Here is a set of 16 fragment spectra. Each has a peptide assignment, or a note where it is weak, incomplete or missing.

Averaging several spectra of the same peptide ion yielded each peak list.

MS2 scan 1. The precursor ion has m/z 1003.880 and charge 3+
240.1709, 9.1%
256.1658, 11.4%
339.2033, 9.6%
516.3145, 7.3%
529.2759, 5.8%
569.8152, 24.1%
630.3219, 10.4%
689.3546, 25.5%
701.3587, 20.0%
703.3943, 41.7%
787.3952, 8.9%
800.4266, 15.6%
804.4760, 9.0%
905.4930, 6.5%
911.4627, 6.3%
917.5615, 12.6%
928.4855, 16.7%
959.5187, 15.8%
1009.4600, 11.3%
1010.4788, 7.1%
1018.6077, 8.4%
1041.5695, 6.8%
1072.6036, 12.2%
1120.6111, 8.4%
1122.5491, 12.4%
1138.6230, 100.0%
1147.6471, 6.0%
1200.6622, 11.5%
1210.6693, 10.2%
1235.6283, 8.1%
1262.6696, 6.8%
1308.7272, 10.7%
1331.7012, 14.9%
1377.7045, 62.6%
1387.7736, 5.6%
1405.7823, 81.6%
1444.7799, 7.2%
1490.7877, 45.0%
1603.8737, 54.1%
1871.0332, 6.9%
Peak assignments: 256.1658 b3+ | 339.2033 int. PIQ | 529.2759 y5+ | 569.8152 y11++ | 630.3219 y6+ | 701.3587 y7+ | 703.3943 y14++ | 800.4266 y8+ | 911.4627 y9-NH3+ | 928.4855 y9+ | 1041.5695 y10+ | 1120.6111 y11-H2O+ | 1138.6230 y11+ | 1308.7272 y13+ | 1387.7736 y14-H2O+ | 1405.7823 y14+
Best candidate: AAIIN(+0.98)ALHLTEDDILPGLPIQVATTGHSK [strong, 90%]
Elemental formula: C134H221N35O43
Source protein: Uncharacterized isomerase YddE (yddE, P37757)
Location: 135-163
Organism: Escherichia coli

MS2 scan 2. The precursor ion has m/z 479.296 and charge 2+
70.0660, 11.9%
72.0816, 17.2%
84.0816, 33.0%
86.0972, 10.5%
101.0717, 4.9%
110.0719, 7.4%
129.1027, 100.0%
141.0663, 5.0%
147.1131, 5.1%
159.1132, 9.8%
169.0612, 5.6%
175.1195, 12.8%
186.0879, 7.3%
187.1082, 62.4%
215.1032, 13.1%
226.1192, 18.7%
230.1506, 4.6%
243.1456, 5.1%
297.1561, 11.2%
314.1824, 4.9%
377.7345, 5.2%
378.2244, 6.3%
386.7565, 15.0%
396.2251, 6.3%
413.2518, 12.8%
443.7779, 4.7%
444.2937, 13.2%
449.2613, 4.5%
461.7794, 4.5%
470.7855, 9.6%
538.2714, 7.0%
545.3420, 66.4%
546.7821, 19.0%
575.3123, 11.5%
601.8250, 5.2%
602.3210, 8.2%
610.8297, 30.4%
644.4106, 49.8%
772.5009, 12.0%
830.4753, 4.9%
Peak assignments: 72.0816 immonium V | 84.0816 immonium K-NH3 | 86.0972 immonium L/I | 169.0612 b2-NH3+ | 175.1195 y1+ | 186.0879 b2+ | 243.1456 int. NK | 297.1561 b3-NH3+ | 314.1824 b3+ | 386.7565 y7++ | 396.2251 b4-NH3+ | 413.2518 b4+ | 443.7779 y8++ | 444.2937 y4+ | 470.7855 prec-NH3++ | 545.3420 y5+ | 644.4106 y6+ | 772.5009 y7+
Best candidate: ANKVTGLVR [very strong, 99%]
Elemental formula: C41H76N14O12

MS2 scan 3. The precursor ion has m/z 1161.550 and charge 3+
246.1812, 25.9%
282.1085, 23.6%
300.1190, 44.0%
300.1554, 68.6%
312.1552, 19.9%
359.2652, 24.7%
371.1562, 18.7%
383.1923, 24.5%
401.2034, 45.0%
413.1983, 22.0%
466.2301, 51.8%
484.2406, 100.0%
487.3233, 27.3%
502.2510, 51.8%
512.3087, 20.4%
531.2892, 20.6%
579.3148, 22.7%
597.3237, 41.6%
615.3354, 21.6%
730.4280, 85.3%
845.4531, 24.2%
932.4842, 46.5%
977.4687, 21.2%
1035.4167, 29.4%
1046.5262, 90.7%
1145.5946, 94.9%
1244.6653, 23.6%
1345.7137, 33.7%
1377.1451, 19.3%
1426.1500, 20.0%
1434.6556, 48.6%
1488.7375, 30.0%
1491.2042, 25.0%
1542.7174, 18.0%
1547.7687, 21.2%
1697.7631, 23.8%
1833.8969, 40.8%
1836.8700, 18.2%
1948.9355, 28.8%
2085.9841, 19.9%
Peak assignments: 246.1812 y2+ | 300.1554 b3+ | 359.2652 y3+ | 383.1923 b4-H2O+ | 401.2034 b4+ | 484.2406 b5-H2O+ | 487.3233 y4+ | 502.2510 b5+ | 597.3237 b6-H2O+ | 615.3354 b6+ | 730.4280 y6+ | 845.4531 y7+ | 932.4842 y8+ | 1046.5262 y9+ | 1145.5946 y10+ | 1244.6653 y11+ | 1345.7137 y12+ | 1426.1500 y27-NH3++ | 1434.6556 y27++ | 1491.2042 y28++ | 1547.7687 y14+ | 1833.8969 y18+ | 1948.9355 y19+ | 2085.9841 y20+
Best candidate: ALDTTLN(+0.98)GGYQYVHN(+0.98)GGTASDTVVNSDGWQIVK [very strong, 99%]
Elemental formula: C151H228N40O55
Source protein: Antigen 43 (flu, P39180)
Location: 247-279
Organism: Escherichia coli

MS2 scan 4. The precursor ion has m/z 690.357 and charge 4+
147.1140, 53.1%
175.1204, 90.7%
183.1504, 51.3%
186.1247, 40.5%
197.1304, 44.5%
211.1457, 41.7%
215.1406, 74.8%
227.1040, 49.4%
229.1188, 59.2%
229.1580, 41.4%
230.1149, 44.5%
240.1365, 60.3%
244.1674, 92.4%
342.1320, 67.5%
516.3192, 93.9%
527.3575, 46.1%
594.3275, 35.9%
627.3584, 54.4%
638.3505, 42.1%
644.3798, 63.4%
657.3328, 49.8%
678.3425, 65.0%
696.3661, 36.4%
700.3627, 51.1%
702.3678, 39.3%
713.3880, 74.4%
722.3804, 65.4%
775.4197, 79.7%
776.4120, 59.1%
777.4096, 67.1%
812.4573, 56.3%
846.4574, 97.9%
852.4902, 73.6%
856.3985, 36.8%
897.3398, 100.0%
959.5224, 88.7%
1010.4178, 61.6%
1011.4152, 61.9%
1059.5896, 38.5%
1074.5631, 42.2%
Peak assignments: 175.1204 y1+ | 696.3661 b7-NH3+ | 700.3627 y12++ | 713.3880 b7+ | 776.4120 y14-H2O++
Best candidate: ADRTVVAGQSFGGLSALYAGLHWPER [weak, 60%]

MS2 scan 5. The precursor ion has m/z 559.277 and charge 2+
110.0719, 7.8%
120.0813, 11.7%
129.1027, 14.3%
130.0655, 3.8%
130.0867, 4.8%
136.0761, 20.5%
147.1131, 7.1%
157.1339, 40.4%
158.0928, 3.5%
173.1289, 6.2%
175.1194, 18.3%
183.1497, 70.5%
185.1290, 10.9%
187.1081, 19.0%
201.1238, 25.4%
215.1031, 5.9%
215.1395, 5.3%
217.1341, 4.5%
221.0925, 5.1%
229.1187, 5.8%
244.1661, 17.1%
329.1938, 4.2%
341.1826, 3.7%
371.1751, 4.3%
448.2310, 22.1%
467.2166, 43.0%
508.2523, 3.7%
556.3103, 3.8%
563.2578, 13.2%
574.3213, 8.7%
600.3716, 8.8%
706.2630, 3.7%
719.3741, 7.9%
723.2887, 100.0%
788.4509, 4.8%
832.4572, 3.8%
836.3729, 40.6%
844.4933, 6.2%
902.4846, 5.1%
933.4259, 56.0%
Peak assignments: 157.1339 a2+ | 158.0928 y1-NH3+ | 175.1194 y1+ | 185.1290 b2+ | 371.1751 int. PIC(+57.02) | 448.2310 y3+ | 467.2166 y7++ | 563.2578 y4+ | 706.2630 y5-NH3+ | 723.2887 y5+ | 836.3729 y6+ | 933.4259 y7+
Best candidate: ALPIC(+57.02)DSWR [very strong, 99%]
Elemental formula: C49H76N14O14S

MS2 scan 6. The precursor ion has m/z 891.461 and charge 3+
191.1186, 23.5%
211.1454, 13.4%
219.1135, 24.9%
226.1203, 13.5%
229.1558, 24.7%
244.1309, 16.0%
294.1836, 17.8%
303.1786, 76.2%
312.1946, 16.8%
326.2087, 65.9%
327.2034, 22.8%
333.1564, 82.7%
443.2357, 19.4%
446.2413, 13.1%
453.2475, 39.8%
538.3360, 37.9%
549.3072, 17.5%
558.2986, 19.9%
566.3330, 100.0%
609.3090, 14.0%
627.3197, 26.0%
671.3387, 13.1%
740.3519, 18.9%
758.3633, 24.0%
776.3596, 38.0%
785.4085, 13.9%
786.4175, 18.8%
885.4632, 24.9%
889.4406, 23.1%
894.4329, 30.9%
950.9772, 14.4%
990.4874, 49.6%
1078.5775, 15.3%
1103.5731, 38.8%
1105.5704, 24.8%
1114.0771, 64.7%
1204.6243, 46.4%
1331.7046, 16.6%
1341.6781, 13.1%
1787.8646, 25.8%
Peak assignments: 191.1186 a2+ | 211.1454 int. LP | 219.1135 b2+ | 294.1836 int. LPT-H2O | 303.1786 y2+ | 312.1946 int. LPT | 327.2034 int. PTK | 333.1564 b3+ | 446.2413 b4+ | 453.2475 int. HTLT | 627.3197 b6-NH3+ | 671.3387 y11++ | 776.3596 y6+ | 785.4085 b14++ | 885.4632 prec-H2O+++ | 889.4406 y7+ | 894.4329 y15++ | 950.9772 y16++ | 990.4874 y8+ | 1103.5731 y9+ | 1105.5704 y19-NH3++ | 1114.0771 y19++ | 1204.6243 y10+ | 1331.7046 b12+ | 1341.6781 y11+ | 1787.8646 y15+
Best candidate: AFNLPTKLPEGYHTLTLTQEDQR [very strong, 99%]
Elemental formula: C119H186N32O38

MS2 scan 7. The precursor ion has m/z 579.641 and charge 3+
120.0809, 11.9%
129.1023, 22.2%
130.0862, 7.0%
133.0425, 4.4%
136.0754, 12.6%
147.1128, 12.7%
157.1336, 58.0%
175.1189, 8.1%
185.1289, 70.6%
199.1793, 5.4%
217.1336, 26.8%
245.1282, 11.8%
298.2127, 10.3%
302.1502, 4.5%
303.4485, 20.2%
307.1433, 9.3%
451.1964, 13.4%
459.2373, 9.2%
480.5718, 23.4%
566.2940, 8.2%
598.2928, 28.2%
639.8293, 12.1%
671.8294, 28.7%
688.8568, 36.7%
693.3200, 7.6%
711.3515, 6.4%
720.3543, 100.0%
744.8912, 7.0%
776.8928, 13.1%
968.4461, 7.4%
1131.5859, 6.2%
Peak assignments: 120.0809 immonium F | 129.1023 y1-H2O+ | 130.0862 y1-NH3+ | 133.0425 immonium C(cam) | 147.1128 y1+ | 157.1336 a2+ | 185.1289 b2+ | 217.1336 int. PF-CO | 245.1282 int. PF | 298.2127 b3+ | 302.1502 int. PFG | 307.1433 y2+ | 451.1964 y4+ | 480.5718 y13+++ | 566.2940 y11-CH4SO++ | 598.2928 y11++ | 639.8293 y12-CH4SO++ | 671.8294 y12++ | 693.3200 y6+ | 711.3515 y13-H2O++ | 720.3543 y13++ | 744.8912 y14-CH4SO++ | 776.8928 y14++ | 968.4461 y8+ | 1131.5859 y11-CH4SO+
Best candidate: ALIPFGGIKM(+15.99)IEGSC(+57.02)K [very strong, 99%]
Elemental formula: C77H129N19O22S2
Source protein: Formate acetyltransferase 1 (pflB, P09373)
Location: 109-124
Organism: Escherichia coli

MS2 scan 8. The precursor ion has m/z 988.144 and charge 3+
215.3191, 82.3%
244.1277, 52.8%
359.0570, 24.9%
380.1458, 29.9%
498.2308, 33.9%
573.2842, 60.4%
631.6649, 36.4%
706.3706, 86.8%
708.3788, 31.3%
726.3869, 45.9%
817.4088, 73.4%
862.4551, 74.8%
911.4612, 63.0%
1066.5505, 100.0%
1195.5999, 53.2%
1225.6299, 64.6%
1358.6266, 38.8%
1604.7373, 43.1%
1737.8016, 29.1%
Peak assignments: 380.1458 int. TYD | 706.3706 y8+ | 862.4551 y10+ | 911.4612 b9+ | 1066.5505 y12+ | 1195.5999 y13+ | 1225.6299 b13+ | 1358.6266 y14+ | 1604.7373 b16+ | 1737.8016 y17+
Best candidate: ALRQNGDGVGGSITYDYEGFGVGAAVSSSK [weak, 60%]

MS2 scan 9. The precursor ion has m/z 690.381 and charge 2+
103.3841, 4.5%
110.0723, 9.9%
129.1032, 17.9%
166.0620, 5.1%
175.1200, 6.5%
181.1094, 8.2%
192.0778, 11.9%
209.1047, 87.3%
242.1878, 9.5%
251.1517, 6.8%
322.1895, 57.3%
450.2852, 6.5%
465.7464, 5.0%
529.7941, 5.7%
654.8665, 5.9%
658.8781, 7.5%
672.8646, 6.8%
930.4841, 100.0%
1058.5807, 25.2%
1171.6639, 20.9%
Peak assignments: 110.0723 immonium H | 175.1200 y1+ | 181.1094 a2+ | 209.1047 b2+ | 242.1878 int. LK | 251.1517 int. HL | 322.1895 b3+ | 450.2852 b4+ | 465.7464 y8++ | 529.7941 y9++ | 654.8665 y11++ | 930.4841 y8+ | 1058.5807 y9+ | 1171.6639 y10+
Best candidate: AHLKPWQSVGTR [strong, 90%]
Elemental formula: C62H98N20O16
Source protein: Fe(3+) dicitrate-binding periplasmic protein FecB (fecB, P15028)
Location: 76-87
Organism: Escherichia coli

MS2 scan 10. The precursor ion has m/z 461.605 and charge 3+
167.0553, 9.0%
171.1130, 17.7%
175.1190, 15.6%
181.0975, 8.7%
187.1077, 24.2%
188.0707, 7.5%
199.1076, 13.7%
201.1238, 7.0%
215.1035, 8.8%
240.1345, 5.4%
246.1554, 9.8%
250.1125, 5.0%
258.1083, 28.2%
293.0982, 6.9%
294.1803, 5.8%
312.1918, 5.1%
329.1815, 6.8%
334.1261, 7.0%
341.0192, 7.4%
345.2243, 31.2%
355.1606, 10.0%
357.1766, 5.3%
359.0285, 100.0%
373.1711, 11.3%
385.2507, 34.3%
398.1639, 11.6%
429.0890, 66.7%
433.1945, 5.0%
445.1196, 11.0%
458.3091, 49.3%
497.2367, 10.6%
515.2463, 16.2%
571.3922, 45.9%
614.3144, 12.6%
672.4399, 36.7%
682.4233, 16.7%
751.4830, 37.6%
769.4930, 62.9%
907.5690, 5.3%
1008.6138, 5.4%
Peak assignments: 171.1130 int. VA | 175.1190 y1+ | 181.0975 int. PT-H2O | 187.1077 int. DV-CO | 199.1076 int. PT | 201.1238 int. VT | 215.1035 int. DV | 246.1554 y2+ | 258.1083 b3+ | 294.1803 int. PTL-H2O | 312.1918 int. PTL | 329.1815 a4+ | 345.2243 y3+ | 357.1766 b4+ | 373.1711 int. DVTG | 385.2507 y7++ | 458.3091 y4+ | 497.2367 b6-H2O+ | 515.2463 b6+ | 571.3922 y5+ | 614.3144 b7+ | 672.4399 y6+ | 751.4830 y7-H2O+ | 769.4930 y7+ | 907.5690 y9-H2O+ | 1008.6138 y10-H2O+
Best candidate: AADVTGVPTLLVAR [very strong, 99%]
Elemental formula: C61H107N17O19
Source protein: Isocitrate lyase (aceA, P0A9G6)
Location: 219-232
Organism: Escherichia coli

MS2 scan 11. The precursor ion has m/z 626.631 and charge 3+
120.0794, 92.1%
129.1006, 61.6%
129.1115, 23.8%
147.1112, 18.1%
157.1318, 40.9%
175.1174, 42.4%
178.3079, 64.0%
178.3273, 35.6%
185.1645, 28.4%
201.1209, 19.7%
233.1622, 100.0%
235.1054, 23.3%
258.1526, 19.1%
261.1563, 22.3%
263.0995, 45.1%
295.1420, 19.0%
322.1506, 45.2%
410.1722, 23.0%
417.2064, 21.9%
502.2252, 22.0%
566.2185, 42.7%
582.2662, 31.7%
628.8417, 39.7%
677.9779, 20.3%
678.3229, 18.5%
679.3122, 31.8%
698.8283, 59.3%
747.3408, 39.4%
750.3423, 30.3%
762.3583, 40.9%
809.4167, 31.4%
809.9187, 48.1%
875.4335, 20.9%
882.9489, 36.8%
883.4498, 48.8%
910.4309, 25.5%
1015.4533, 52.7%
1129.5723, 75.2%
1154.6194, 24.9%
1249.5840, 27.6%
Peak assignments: 129.1115 immonium R | 157.1318 a2+ | 175.1174 y1+ | 258.1526 y2-CH4SO+ | 322.1506 y2+ | 502.2252 y4-CH4SO+ | 566.2185 y4+ | 679.3122 y5+ | 750.3423 y6+ | 1015.4533 b10+
Best candidate: ALTEAN(+0.98)GDIELAIEN(+0.98)M(+15.99)R [strong, 90%]
Elemental formula: C77H128N20O32S
Source protein: Elongation factor Ts (tsf, P0A6P1)
Location: 26-42
Organism: Escherichia coli

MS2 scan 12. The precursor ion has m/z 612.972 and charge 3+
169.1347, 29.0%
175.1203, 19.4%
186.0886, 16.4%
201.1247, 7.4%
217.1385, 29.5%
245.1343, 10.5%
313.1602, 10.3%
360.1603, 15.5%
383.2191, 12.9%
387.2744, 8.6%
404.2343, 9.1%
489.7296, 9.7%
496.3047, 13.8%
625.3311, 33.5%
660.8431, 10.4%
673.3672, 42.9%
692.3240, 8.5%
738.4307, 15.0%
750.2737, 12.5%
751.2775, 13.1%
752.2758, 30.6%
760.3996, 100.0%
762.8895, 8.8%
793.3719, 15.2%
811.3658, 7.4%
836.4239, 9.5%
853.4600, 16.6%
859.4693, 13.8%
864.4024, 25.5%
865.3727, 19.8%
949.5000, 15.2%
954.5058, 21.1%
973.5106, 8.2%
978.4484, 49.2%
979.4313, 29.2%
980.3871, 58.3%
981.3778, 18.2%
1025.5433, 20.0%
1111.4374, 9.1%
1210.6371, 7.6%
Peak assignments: 175.1203 y1+ | 387.2744 y3+ | 489.7296 b9++ | 673.3672 y6+ | 692.3240 b6+ | 760.3996 y7+ | 793.3719 b7+ | 836.4239 a8+ | 859.4693 y8+ | 864.4024 b8+ | 973.5106 y9+ | 978.4484 b9+
Best candidate: AGMREFTANVSGNDLVR [very strong, 99%]
Elemental formula: C76H125N25O26S
Source protein: Uncharacterized protein YjjI (yjjI, P37342)
Location: 446-462
Organism: Escherichia coli

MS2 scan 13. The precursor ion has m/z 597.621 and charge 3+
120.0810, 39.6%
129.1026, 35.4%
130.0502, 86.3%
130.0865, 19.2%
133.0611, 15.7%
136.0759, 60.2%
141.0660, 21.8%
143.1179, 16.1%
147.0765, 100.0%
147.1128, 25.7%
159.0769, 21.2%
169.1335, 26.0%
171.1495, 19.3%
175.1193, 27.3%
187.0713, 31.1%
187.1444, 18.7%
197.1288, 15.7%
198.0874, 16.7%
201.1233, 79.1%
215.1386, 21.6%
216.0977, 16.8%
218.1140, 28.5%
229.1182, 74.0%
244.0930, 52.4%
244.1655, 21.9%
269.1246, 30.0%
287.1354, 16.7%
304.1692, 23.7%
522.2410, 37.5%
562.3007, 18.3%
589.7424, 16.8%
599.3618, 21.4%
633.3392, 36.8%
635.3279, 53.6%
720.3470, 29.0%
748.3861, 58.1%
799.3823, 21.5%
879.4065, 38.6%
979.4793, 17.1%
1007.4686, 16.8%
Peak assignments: 130.0502 y1-NH3+ | 136.0759 immonium Y | 147.0765 y1+ | 218.1140 y2+ | 522.2410 b5+ | 635.3279 b6+ | 979.4793 b10+
Best candidate: AANHQIIGSSQMYATAQ [strong, 90%]
Elemental formula: C75H119N23O26S
Source protein: UPF0339 protein YegP (yegP, P76402)
Location: 72-88
Organism: Escherichia coli

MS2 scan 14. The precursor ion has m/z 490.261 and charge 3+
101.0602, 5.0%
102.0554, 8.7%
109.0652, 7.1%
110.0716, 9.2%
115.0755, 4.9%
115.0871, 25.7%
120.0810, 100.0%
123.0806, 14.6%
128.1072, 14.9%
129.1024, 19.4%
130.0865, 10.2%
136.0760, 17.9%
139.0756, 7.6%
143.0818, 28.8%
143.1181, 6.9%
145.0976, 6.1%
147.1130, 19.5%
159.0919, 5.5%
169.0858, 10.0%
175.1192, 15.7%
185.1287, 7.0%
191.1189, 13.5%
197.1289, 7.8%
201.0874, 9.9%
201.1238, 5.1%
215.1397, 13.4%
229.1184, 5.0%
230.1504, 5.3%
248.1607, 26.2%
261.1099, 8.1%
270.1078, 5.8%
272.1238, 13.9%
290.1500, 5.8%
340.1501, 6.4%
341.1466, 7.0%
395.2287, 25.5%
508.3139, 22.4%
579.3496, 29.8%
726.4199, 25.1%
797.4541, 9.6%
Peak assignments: 102.0554 immonium E | 115.0871 a2+ | 120.0810 immonium F | 129.1024 y1-H2O+ | 130.0865 y1-NH3+ | 143.0818 b2+ | 147.1130 y1+ | 185.1287 int. AL | 201.0874 int. AE | 201.1238 int. ID-CO | 229.1184 int. ID | 230.1504 y2-H2O+ | 248.1607 y2+ | 272.1238 b3+ | 290.1500 int. AFA | 395.2287 y3+ | 508.3139 y4+ | 579.3496 y5+ | 726.4199 y6+ | 797.4541 y7+
Best candidate: AAEIDATAFALFTK [very strong, 99%]
Elemental formula: C68H105N15O21
Source protein: Endonuclease 4 (nfo, P0A6C1)
Location: 21-34
Organism: Escherichia coli

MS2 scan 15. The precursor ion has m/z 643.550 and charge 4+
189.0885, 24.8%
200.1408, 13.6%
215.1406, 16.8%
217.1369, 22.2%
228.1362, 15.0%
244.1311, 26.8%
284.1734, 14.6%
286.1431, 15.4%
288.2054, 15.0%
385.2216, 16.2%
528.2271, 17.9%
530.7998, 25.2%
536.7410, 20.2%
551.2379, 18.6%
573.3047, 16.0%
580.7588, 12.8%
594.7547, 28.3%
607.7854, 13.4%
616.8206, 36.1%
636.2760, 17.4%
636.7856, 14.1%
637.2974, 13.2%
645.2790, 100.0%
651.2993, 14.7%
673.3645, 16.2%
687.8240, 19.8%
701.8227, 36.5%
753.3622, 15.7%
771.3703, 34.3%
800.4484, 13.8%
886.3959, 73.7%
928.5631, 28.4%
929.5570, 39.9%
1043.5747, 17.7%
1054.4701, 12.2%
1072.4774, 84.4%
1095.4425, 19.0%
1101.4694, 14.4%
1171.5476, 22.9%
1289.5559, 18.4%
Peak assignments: 200.1408 y3-NH3++ | 288.2054 y2+ | 573.3047 y10++ | 616.8206 y11++ | 673.3645 y12++ | 1095.4425 b10+
Best candidate: AHFSYSDSAEMLSGNSDLNEKLR [weak, 60%]

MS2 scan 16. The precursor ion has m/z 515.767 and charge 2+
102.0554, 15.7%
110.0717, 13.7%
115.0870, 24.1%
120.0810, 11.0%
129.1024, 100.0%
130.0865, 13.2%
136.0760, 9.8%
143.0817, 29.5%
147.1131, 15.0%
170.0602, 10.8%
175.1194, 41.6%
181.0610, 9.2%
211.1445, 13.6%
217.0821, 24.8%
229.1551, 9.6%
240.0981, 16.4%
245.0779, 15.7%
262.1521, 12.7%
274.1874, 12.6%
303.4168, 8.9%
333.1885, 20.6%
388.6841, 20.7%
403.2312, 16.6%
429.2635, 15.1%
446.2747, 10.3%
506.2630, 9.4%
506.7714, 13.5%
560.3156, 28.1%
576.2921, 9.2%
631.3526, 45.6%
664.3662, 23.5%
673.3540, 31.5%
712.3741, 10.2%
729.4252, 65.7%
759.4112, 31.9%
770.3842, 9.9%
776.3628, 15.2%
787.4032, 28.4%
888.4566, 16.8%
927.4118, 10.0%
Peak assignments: 102.0554 immonium E | 115.0870 a2+ | 143.0817 b2+ | 175.1194 y1+ | 262.1521 y2+ | 333.1885 y3+ | 446.2747 y4+ | 560.3156 y5+ | 631.3526 y6+ | 759.4112 y7+ | 888.4566 y8+
Best candidate: AAEQANLASR [very strong, 99%]
Elemental formula: C41H71N15O16

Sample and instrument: The biological source of the sample is Escherichia coli. Fragmentation = HCD.